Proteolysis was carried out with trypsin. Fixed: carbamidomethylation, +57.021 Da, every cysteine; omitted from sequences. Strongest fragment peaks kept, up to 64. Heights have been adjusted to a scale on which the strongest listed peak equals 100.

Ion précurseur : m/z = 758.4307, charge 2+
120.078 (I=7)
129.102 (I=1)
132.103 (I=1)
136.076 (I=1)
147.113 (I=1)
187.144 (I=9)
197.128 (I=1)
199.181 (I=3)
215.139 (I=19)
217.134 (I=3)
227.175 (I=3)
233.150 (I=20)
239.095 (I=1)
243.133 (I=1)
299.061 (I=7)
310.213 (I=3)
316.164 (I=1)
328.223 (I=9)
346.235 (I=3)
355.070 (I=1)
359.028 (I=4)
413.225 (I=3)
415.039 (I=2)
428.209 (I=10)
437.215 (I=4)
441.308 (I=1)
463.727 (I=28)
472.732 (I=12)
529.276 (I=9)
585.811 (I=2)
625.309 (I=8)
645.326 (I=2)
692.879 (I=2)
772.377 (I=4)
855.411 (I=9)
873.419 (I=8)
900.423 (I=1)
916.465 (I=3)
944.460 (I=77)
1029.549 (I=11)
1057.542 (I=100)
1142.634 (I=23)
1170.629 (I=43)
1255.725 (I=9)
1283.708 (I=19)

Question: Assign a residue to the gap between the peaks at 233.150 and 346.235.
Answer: Observed difference: 113.085. Matching residue: leucine or isoleucine (L/I). Residue mass: 113.084.

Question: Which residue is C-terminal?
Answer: That is leucine or isoleucine (L/I).

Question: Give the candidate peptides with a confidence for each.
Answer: RGQAPDFTALILTL (confidence 99%)

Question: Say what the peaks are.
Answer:
120.078 immonium F
132.103 y1+
199.181 LI-CO internal
215.139 y2-H2O+
227.175 LI internal
233.150 y2+
328.223 y3-H2O+
346.235 y3+
413.225 b4+
428.209 b8-H2O++
437.215 b8++
441.308 y4-H2O+
463.727 b9-H2O++
472.732 b9++
529.276 b10++
585.811 b11++
625.309 b6+
645.326 PDFTAL internal
692.879 b13++
772.377 b7+
855.411 b8-H2O+
873.419 b8+
916.465 a9+
944.460 b9+
1029.549 a10+
1057.542 b10+
1142.634 a11+
1170.629 b11+
1283.708 b12+

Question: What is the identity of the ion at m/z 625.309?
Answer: m/z 625.309 = b6+; the first 6 residues (RGQAPD), charge 1+.

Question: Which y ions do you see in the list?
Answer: y1, y2 and y3.

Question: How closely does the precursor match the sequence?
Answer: The theoretical value, m/z 758.4301, yields a relative error of +0.8 ppm.

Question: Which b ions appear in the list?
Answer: b4, b6, b7, b8, b9, b10, b11, b12 and b13.